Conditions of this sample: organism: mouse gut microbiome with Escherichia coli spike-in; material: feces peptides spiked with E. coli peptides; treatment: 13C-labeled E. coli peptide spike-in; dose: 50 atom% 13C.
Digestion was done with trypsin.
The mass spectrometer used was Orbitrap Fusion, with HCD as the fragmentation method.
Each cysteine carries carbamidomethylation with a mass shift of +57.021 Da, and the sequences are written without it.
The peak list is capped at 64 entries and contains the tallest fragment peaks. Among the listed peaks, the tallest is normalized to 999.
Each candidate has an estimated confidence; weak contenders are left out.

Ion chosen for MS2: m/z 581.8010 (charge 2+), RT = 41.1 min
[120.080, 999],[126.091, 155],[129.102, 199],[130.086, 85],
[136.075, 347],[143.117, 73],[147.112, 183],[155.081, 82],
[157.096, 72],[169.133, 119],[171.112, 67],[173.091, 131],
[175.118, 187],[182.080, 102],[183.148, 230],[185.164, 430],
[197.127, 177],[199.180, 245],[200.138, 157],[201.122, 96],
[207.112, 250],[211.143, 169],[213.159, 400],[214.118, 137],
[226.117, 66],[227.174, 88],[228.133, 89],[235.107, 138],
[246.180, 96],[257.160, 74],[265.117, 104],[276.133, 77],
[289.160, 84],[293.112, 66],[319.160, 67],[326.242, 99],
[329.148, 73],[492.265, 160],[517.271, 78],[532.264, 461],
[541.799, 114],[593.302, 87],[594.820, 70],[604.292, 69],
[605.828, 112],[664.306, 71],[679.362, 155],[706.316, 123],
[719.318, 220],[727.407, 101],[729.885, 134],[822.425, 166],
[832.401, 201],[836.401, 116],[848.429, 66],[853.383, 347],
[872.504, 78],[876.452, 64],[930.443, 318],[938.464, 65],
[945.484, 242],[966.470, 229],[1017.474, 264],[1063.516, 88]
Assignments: 147.112: y1 +K, 319.160: y3 +GD, 706.316: y6 +CNI, 853.383: y7 +F, 966.470: y8 +L, 1063.516: y9 +P, 532.264: y9²⁺, 197.127: b2 +VP, 129.102: y1-H2O, 130.086: y1-NH3, 169.133: a2, 120.080: immonium F
Proposed peptide: VPLFCNIGDK [secure]
Chemical formula: C52H83N13O15S
Precursor mass error: +1.9 ppm
Bonds covered: 6 of 9
Precursor neutral mass: 1161.587 Da
Residues whose order the peaks leave open: C5-I7, G8-D9